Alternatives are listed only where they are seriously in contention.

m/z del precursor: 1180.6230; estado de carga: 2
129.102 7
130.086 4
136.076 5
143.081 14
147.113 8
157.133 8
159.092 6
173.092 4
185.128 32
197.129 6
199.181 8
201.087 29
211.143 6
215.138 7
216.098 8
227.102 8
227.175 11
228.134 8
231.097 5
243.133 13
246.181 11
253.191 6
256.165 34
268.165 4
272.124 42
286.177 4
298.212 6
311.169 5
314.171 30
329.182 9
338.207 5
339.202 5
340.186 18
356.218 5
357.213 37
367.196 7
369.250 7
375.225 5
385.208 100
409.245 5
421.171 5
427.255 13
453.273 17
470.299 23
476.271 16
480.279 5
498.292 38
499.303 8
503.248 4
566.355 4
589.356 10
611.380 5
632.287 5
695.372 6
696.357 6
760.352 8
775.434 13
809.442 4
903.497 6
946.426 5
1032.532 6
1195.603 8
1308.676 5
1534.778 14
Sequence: IAAEILNTPELYEQWLTEVK
Confidence: 0.99
PTMs: none | Molecular formula: C109H170N24O34 | Calculated monoisotopic mass: 2359.2311 Da | Matched intensity: 88% | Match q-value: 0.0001 | Protein's organism: Neurospora crassa | Stretches of unproven order: I1-A2, N7-T8, P9-E10
Explained peaks:
129.102  y1-H2O
130.086  y1-NH3
136.076  imm. Y
143.081  AA internal
147.113  y1
157.133  a2
159.092  imm. W
173.092  AE-CO internal
185.128  b2
197.129  LT-H2O internal
199.181  IL-CO internal
201.087  AE internal
215.138  LT internal
216.098  NT internal
227.102  PE internal
227.175  IL internal
228.134  LN internal
231.097  TE internal
243.133  EI internal
246.181  y2
256.165  b3
272.124  AAE internal
311.169  LNT-H2O internal
314.171  AEI internal
329.182  LNT internal
338.207  EIL-H2O internal
340.186  PEL internal
356.218  EIL internal
357.213  y3-H2O
367.196  b4-H2O
375.225  y3
385.208  b4
421.171  YEQ internal
427.255  AEIL internal
470.299  a5
476.271  y4
480.279  b5-H2O
498.292  b5
503.248  PELY internal
589.356  y5
611.380  b6
760.352  PELYEQ internal
775.434  y6
809.442  b8-NH3
903.497  y7
1032.532  y8
1195.603  y9
1308.676  y10
1534.778  y12

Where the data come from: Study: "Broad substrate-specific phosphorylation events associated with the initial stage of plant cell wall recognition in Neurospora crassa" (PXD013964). The origin of the sample is Neurospora crassa. Sample details: strain: FGSC 2489; genotype: wild type; medium: Vogel's salts, pre-grown on 2% sucrose; treatment: glucomannodextrins; dose: 2 mM; time: 2 minute. Cleavage enzyme: trypsin. Spectrometer: Q Exactive.